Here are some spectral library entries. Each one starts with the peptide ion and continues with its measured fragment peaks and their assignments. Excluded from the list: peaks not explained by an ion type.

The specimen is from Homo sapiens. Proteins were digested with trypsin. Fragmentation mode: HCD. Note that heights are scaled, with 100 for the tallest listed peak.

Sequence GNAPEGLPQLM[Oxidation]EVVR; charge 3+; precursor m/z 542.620
155.045 17 b2-NH3
172.071 100 b2
175.119 16 y1
199.108 10 int PE-CO
215.115 3 a3
226.082 6 b3-NH3
226.118 29 int PQ
227.102 23 int PE
243.107 29 b3
274.187 13 y2
284.124 43 int PEG
293.171 5 y5-CH4SO 2+
325.170 8 y5 2+
339.203 6 int LPQ
373.256 11 y3
381.714 6 y6 2+
397.207 42 int PEGL
462.269 17 y8-CH4SO 2+
485.755 17 y8-NH3 2+
494.268 89 y8 2+
502.298 42 y4
509.203 7 b6-NH3
550.811 3 y9 2+
585.335 22 y5-CH4SO
611.318 6 a7
621.303 6 b7-H2O
639.304 13 b7
649.334 46 y5
692.368 18 y12 2+
698.416 23 y6-CH4SO
762.415 38 y6
873.448 8 y7-NH3
890.474 12 y7
923.530 35 y8-CH4SO
987.528 80 y8
1157.642 8 y10
P(correct): 90%

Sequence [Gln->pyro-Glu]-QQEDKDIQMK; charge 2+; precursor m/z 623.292
129.103 100 y1-H2O
130.086 30 y1-NH3
147.113 83 y1
212.105 9 a2
223.072 7 b2-NH3
240.098 53 b2
244.129 7 int DK
260.143 13 y2-H2O
278.154 97 y2
369.141 17 b3
388.202 12 y3-H2O
389.187 17 y3-NH3
406.213 31 y3
439.229 10 y7 2+
484.169 13 b4
519.299 82 y4
612.263 9 b5
614.289 11 prec-H2O 2+
634.326 61 y5
727.292 95 b6
762.420 32 y6
840.368 30 b7
860.419 11 y7-NH3
877.442 15 y7
968.439 30 b8
1099.470 12 b9
1100.481 12 b9 M+1
P(correct): 99%

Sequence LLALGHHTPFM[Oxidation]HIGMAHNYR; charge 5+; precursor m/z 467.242
104.054 8 imm M
110.072 100 imm H
120.081 14 imm F
157.134 49 int LA-CO
167.093 13 int GH-CO
175.120 17 y1
185.129 19 int LA
195.088 24 int GH
199.181 78 a2
223.156 9 int HI-CO
227.176 21 b2
239.115 16 int HT
251.151 10 int HI
295.147 15 y4 2+
308.173 6 int LGH
338.183 7 y2
424.696 22 y7 2+
433.196 6 int GHHT
452.226 35 y3
481.240 13 y8 2+
497.233 10 y12 3+
549.769 20 y9 2+
589.286 25 y4
591.286 9 y10-CH4SO 2+
623.286 10 y10 2+
641.296 8 y16 3+
660.323 22 y5
696.821 7 y11 2+
713.348 13 y12-CH4SO 2+
745.347 15 y12 2+
763.872 7 y13-CH4SO 2+
791.365 11 y6
795.870 6 y13 2+
848.385 100 y7
961.469 21 y8
1098.530 8 y9
P(correct): 99%